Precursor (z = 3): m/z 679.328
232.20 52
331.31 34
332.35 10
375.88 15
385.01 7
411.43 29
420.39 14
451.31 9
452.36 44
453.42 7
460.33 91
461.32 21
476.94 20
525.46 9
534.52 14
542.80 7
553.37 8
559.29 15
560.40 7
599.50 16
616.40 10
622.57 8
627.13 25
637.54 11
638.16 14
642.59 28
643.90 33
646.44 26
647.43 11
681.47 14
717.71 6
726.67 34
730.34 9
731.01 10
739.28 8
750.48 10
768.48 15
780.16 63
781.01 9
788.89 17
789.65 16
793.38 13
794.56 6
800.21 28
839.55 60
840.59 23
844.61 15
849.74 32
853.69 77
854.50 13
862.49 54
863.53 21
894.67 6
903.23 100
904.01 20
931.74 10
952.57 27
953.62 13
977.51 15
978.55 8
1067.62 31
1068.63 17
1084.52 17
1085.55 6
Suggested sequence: [+304.2054]-FTQSALDC[+57.0215]M[+31.9898]SVEVGR - probable
Mods: an iTRAQ 8-plex tag on the N-terminus, carbamidomethylation on C8 and dioxidation on M9
Monoisotopic mass: 2034.9657 Da
Explained intensity: 63%
Cleavages seen: 13 of 14
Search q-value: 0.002
Precursor neutral mass: 2034.962 Da
Residues whose order the peaks leave open: C8-M9
Labelled peaks: y2 +GR 232.20, y3 +V 331.31, y4 +E 460.33, y5 +V 559.29, y6 +S 646.44, y9 +DC[+57.0215]M[+31.9898] 1084.52, y9^2+ 542.80, y10^2+ +L 599.50, b1 +[+304.2054]-F 452.36, b2 +T 553.37, b3 +Q 681.47, b4 +S 768.48, b4^2+ 385.01, b5 +A 839.55, b6 +L 952.57, b7 +D 1067.62, b7^2+ 534.52, b10^2+ +C[+57.0215]M[+31.9898]S 739.28, b11^2+ +V 788.89, b12^2+ +E 853.69, b13^2+ +V 903.23, b14^2+ +G 931.74, b4-H2O 750.48, b11-H2O^2+ 780.16, b12-H2O^2+ 844.61, b7-H2O^2+ or a2 525.46, b1 13C 453.42, y4 13C 461.32, y5 13C 560.40, y6 13C 647.43, b5 13C 840.59, b6 13C 953.62, b7 13C 1068.63, y9 13C 1085.55

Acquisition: The biological material was derived from Rattus rattus. Experimental condition: material: INS-1E insulinoma cells; strain: INS-1E. Cleaved with trypsin. Note that the data were acquired on LTQ Orbitrap Velos with CID fragmentation. MS2 resolution: low (0.5 m/z tolerance).